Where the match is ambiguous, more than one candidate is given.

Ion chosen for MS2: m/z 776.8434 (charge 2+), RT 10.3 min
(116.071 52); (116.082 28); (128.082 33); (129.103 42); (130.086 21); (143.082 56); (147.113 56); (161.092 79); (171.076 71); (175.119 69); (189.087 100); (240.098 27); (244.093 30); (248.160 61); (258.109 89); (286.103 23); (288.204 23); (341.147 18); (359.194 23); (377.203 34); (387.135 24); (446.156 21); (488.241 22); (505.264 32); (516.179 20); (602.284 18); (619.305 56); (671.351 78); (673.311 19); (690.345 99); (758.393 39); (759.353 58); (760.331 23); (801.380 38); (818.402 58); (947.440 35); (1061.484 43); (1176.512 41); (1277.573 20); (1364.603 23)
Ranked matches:
* STSTDNEQANQETK (very strong)
Modifications: none
Calculated monoisotopic mass: 1551.6649 Da
Precursor mass error: +4.7 ppm
Cleavages seen: 12 of 13
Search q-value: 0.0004
Source protein: K+/Cl-Cotransporter (kcc-1, S6FWN4)
Location: 1058-1071
Taxon: Caenorhabditis elegans
Precursor neutral mass: 1551.672 Da
What each peak is: 129.103 -> y1-H2O+; 130.086 -> y1-NH3+; 147.113 -> y1+; 161.092 -> a2+; 171.076 -> b2-H2O+; 189.087 -> b2+; 244.093 -> internal-NE; 248.160 -> y2+; 258.109 -> b3-H2O+; 359.194 -> y3-H2O+; 377.203 -> y3+; 488.241 -> y4-NH3+; 505.264 -> y4+; 602.284 -> y5-NH3+; 619.305 -> y5+; 673.311 -> y6-NH3+; 690.345 -> y6+; 801.380 -> y7-NH3+; 818.402 -> y7+; 947.440 -> y8+; 1061.484 -> y9+; 1176.512 -> y10+; 1277.573 -> y11+; 1364.603 -> y12+

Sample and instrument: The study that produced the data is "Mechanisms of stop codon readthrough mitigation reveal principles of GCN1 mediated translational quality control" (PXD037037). The study's record names Caenorhabditis elegans and Homo sapiens. Peptides were generated by digestion with trypsin. Run on Q Exactive HF, fragmented with HCD.